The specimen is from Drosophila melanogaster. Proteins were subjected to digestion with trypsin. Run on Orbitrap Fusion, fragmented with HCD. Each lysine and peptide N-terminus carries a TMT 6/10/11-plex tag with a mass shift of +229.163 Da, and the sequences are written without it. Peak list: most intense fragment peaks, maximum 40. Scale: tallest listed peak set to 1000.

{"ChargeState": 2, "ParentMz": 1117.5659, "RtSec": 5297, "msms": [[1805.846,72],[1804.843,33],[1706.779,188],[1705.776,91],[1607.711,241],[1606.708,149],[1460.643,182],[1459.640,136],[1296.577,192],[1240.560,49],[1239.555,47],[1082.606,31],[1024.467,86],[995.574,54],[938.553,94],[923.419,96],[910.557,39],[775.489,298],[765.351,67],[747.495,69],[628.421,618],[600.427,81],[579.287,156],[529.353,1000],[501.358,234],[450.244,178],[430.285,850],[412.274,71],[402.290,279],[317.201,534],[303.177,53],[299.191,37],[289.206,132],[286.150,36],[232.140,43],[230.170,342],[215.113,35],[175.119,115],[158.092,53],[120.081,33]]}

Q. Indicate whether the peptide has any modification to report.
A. No modifications to list.

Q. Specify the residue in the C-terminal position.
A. It is arginine (R).

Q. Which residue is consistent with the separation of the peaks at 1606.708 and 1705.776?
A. gap=99.068; residue=valine (V); residue mass=99.068

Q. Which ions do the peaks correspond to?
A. 175.119: y1, 232.140: y2, 303.177: y3, 450.244: y4, 579.287: y5, 765.351: y7, 923.419: y9, 1024.467: y10, 1239.555: y12, 1296.577: y13, 1459.640: y14, 1606.708: y15, 1705.776: y16, 1804.843: y17, 317.201: b1, 430.285: b2, 529.353: b3, 628.421: b4, 775.489: b5, 938.553: b6, 995.574: b7, 1082.606: b8, 158.092: y1-NH3, 215.113: y2-NH3, 286.150: y3-NH3, 412.274: b2-H2O, 289.206: a1, 402.290: a2, 501.358: a3, 600.427: a4, 747.495: a5, 910.557: a6, 120.081: immonium F, 230.170: tag ion, 1240.560: y12 M+1, 1460.643: y14 M+1, 1607.711: y15 M+1, 1805.846: y17 M+1

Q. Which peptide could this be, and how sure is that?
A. SLVVFYGSQTGTGEEFAGR
Assignment confidence: 0.99

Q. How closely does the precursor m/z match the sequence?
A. Calculation gives m/z 1117.5682, hence an error of -2.0 ppm.

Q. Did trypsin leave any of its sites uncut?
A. It has none.

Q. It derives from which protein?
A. NADPH--cytochrome P450 reductase (Cpr, Q27597), residues 83 to 101; number of other genes with the same peptide: 1.